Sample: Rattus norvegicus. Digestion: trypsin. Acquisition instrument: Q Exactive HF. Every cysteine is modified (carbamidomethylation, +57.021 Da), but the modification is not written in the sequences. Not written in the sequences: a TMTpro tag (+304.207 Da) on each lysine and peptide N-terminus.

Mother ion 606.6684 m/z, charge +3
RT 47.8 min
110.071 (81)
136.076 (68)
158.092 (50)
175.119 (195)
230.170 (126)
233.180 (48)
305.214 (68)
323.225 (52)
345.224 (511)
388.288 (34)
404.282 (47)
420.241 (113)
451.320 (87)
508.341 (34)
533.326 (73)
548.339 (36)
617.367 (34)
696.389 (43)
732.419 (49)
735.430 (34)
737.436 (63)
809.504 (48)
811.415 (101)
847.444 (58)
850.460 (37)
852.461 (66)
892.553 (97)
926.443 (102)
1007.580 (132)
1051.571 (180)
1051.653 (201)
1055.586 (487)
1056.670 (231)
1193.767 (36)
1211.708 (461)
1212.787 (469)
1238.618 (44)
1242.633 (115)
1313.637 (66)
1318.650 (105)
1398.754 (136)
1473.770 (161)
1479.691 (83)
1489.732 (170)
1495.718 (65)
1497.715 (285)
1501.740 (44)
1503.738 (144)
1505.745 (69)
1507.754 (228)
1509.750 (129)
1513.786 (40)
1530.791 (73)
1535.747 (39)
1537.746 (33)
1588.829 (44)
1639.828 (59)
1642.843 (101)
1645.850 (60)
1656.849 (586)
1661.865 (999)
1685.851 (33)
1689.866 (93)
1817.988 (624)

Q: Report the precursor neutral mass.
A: With 1.00728 as the proton mass, (m/z − 1.00728) × 3 = 1816.983 Da.

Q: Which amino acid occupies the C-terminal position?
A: It is arginine (R).

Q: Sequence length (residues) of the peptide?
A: Number of residues: 10.

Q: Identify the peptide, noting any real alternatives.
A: DLYDDKDGLR
Assignment confidence: 0.99

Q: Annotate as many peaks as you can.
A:
ion	m/z
immonium Y	136.076
y1-NH3	158.092
y1	175.119
whole tag	305.214
y3	345.224
b1	420.241
b2	533.326
b3	696.389
b4	811.415
y5	892.553
b5	926.443
y6	1007.580
y9	1398.754
b7	1473.770
b8	1530.791
precursor	1817.988